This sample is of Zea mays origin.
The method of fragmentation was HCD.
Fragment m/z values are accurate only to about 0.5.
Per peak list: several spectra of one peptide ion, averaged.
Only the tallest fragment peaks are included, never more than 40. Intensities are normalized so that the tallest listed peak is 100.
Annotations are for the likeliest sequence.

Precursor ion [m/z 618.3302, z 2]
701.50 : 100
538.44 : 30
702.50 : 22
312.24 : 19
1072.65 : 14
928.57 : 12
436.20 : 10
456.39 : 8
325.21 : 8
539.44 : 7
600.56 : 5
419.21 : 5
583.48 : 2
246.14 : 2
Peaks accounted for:
- 312.24: y2
- 419.21: b4-NH3
- 436.20: b4
- 538.44: y4
- 539.44: y4 13C
- 701.50: y5
- 702.50: y5 13C
- 928.57: y7
- 1072.65: y9
Top candidate: YGSQVYIIHR
Probability: 99%
PTMs: none | Bonds covered: 6 of 9 | Residues whose order the peaks leave open: G2-S3, H9-R10